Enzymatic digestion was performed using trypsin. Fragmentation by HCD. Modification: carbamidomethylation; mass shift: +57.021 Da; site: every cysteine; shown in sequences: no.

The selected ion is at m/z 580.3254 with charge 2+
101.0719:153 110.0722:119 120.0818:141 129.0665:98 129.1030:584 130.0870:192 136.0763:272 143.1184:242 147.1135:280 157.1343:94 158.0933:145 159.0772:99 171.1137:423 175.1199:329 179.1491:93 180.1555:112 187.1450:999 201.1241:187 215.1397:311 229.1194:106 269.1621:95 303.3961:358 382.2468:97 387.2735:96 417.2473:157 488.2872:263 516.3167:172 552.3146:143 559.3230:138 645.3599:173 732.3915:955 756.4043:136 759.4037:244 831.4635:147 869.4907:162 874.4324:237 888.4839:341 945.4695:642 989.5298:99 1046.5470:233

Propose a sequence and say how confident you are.
LGTGVSEVLER (prob. 0.90)

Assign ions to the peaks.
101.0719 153 ?
110.0722 119 ?
120.0818 141 ?
129.0665 98 ?
129.1030 584 ?
130.0870 192 ?
136.0763 272 ?
143.1184 242 a2
147.1135 280 ?
157.1343 94 ?
158.0933 145 y1-NH3
159.0772 99 ?
171.1137 423 b2
175.1199 329 y1
179.1491 93 ?
180.1555 112 ?
187.1450 999 ?
201.1241 187 ?
215.1397 311 ?
229.1194 106 ?
269.1621 95 ?
303.3961 358 ?
382.2468 97 ?
387.2735 96 ?
417.2473 157 y3
488.2872 263 ?
516.3167 172 y4
552.3146 143 ?
559.3230 138 ?
645.3599 173 y5
732.3915 955 y6
756.4043 136 ?
759.4037 244 ?
831.4635 147 y7
869.4907 162 ?
874.4324 237 ?
888.4839 341 y8
945.4695 642 ?
989.5298 99 y9
1046.5470 233 y10
Probable second peptide in the scan: TLADAEGDVLR, 2+, precursor 580.30. Ions: b2 215.1397, y3 387.2735, y5 559.3230, y7 759.4037, y8 874.4324, y9 945.4695